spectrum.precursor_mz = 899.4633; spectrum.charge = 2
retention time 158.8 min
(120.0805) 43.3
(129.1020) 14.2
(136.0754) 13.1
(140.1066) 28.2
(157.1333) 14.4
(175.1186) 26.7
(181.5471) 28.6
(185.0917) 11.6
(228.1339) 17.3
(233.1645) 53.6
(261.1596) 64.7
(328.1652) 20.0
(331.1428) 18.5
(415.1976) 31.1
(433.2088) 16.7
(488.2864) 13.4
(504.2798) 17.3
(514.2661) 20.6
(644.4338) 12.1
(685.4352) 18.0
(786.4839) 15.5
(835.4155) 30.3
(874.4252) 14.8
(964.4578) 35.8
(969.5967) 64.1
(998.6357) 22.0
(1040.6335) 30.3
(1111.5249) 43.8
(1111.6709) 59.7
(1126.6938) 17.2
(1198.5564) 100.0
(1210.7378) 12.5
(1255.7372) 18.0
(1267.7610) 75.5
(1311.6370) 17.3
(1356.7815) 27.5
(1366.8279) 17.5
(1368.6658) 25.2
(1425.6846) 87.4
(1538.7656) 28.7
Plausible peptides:
#1 GFDEYMKELGVGIALR | 60%
#2 RRQHAADTSEARPFR | 15%
#3 none of these | 25%
Fragment assignments for the first candidate: 120.08 is immonium F, 136.08 is immonium Y, 175.12 is y1, 685.44 is y7
Looks chimeric with: LFIGGLSFETTEESLR (2+, m/z 899.96): 261.16 is b2, 488.29 is b5, 504.28 is y4, 835.42 is y7, 964.46 is y8, 1111.52 is y9, 1198.56 is y10, 1311.64 is y11, 1368.67 is y12, 1425.68 is y13, 1538.77 is y14

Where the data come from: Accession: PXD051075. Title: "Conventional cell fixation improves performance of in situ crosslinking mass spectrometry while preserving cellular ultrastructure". Organisms in this study: Escherichia coli and Homo sapiens. Proteins were cut into peptides with trypsin. Instrument: Orbitrap Eclipse, HCD.